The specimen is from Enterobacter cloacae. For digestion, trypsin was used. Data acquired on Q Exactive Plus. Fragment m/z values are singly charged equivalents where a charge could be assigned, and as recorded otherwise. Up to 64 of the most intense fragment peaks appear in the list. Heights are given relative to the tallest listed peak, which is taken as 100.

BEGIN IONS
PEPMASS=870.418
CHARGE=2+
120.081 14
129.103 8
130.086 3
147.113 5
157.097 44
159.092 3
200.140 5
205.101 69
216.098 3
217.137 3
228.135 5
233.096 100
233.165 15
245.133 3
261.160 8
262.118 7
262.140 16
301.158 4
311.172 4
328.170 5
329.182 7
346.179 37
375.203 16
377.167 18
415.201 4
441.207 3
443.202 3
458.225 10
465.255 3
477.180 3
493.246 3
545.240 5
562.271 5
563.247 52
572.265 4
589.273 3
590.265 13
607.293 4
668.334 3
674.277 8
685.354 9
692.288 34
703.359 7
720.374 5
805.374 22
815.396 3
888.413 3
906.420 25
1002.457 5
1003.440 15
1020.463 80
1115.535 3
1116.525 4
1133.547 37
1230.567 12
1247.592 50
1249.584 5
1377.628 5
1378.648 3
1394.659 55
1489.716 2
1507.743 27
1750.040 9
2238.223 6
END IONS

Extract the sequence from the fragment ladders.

From precursor m/z 870.418 and charge 2+, the neutral mass comes to 1738.821 Da.

y series, read from the C-terminus, beginning at water plus a proton (19.018):
y1 147.113: +128.095 = K
y2 262.140: +115.027 = D
y3 377.167: +115.027 = D
y4 563.247: +186.080 = W
y5 692.288: +129.041 = E
y6 805.374: +113.086 = L/I
y7 906.420: +101.046 = T
y8 1020.463: +114.043 = N
y9 1133.547: +113.084 = L/I
y10 1247.592: +114.045 = N
y11 1394.659: +147.067 = F
y12 1507.743: +113.084 = L/I
Gap between the last y ion and the whole peptide (MH+): 232.09 = perhaps M + T (order unknown)

The b ladder begins at 1.007 (a proton) and is read from the N-terminus:
b2 233.096: +232.089 = perhaps M + T (order unknown)
b3 346.179: +113.083 = L/I
b4 493.246: +147.067 = F
b5 607.293: +114.047 = N
b6 720.374: +113.081 = L/I

Reading, N- to C-terminus: {232.089}LFNLNTLEWDDK (unresolved stretches are given as masses). L is written for L/I.

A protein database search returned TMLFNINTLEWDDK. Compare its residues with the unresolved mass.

232.089: TM, 232.088 by calculation
Peptide mass: 1738.824 Da (calculated).

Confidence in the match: 99%
Peaks accounted for: 120.081 -> imm. F, 129.103 -> y1-H2O, 130.086 -> y1-NH3, 147.113 -> y1, 159.092 -> imm. W, 200.140 -> int. NI-CO, 205.101 -> a2, 216.098 -> int. NT, 217.137 -> int. ML-CO, 228.135 -> int. NI, 233.096 -> b2, 233.165 -> int. LF-CO, 245.133 -> int. ML, 261.160 -> int. LF, 262.118 -> int. FN, 262.140 -> y2, 311.172 -> int. INT-H2O, 328.170 -> b3-H2O, 329.182 -> int. INT, 346.179 -> b3, 375.203 -> int. LFN, 377.167 -> y3, 458.225 -> int. NTLE, 465.255 -> a4, 493.246 -> b4, 545.240 -> y4-H2O, 563.247 -> y4, 590.265 -> b5-NH3, 607.293 -> b5, 674.277 -> y5-H2O, 692.288 -> y5, 720.374 -> b6, 805.374 -> y6, 888.413 -> y7-H2O, 906.420 -> y7, 1002.457 -> y8-H2O, 1003.440 -> y8-NH3, 1020.463 -> y8, 1115.535 -> y9-H2O, 1116.525 -> y9-NH3, 1133.547 -> y9, 1230.567 -> y10-NH3, 1247.592 -> y10, 1377.628 -> y11-NH3, 1394.659 -> y11, 1507.743 -> y12